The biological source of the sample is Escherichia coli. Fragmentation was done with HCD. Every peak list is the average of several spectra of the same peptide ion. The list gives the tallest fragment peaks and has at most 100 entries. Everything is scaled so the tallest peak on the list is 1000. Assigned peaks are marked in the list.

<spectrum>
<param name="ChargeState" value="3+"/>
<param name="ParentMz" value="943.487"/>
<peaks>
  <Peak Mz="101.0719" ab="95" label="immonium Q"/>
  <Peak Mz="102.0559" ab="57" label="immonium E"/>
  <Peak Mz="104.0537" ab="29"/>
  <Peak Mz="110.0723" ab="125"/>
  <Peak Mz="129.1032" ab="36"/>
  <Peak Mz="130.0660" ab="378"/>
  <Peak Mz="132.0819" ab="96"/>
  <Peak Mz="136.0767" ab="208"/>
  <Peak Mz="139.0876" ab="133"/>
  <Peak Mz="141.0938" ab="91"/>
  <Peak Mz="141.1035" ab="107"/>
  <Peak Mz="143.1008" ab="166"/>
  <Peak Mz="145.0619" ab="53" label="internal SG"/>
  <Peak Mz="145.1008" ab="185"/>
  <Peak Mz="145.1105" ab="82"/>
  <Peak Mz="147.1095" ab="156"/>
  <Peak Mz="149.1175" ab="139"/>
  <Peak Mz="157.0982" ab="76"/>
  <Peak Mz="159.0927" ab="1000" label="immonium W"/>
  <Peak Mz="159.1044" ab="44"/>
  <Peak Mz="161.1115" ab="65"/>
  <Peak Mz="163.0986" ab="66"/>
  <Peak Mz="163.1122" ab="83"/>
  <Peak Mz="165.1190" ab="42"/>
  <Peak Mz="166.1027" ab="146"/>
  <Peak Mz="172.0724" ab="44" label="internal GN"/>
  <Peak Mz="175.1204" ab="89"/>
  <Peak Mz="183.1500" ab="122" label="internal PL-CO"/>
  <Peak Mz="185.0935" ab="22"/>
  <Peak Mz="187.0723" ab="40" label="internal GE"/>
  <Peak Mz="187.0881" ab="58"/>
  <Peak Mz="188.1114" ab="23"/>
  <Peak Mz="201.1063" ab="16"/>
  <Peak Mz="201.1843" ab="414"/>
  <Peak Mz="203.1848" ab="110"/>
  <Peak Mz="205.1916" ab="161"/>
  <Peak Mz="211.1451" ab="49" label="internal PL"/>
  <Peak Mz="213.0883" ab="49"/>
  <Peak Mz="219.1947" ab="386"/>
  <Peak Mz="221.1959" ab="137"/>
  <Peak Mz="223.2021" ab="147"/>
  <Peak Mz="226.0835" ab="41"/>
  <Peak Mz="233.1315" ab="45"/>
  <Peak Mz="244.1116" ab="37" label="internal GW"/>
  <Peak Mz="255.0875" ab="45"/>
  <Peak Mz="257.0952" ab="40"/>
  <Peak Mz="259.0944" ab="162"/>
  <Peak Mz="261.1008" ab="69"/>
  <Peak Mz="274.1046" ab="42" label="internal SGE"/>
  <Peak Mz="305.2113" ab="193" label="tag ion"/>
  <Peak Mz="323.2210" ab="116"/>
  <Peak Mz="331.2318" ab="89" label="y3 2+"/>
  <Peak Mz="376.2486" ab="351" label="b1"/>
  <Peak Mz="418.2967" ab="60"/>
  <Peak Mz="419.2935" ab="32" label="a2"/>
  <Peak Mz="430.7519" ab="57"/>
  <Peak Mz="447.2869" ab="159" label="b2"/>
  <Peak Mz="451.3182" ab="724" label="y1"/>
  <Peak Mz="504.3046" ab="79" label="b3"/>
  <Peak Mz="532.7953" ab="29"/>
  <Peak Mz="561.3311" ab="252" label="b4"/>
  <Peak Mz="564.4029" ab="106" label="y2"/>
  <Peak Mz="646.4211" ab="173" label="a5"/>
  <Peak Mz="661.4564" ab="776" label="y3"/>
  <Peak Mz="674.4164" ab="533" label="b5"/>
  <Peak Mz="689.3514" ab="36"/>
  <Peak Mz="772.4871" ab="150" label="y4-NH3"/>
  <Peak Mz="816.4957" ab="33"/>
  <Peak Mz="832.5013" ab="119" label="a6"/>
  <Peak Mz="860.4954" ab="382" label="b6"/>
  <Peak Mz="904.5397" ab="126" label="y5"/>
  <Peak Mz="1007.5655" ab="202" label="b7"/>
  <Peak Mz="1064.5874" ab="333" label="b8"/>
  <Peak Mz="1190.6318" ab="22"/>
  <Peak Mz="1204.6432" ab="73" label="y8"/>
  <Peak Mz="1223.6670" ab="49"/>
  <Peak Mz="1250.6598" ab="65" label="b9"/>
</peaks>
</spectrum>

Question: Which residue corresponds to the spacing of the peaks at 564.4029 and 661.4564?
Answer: A residue mass of 97.0528, that of proline (P), matches the observed gap of 97.0535.

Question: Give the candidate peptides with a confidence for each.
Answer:
#1 [iTRAQ8plex]-AAGGLWFGWSGETGNEDQPLK[iTRAQ8plex] (confidence 0.99)

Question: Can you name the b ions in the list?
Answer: b1, b2, b3, b4, b5, b6, b7, b8 and b9.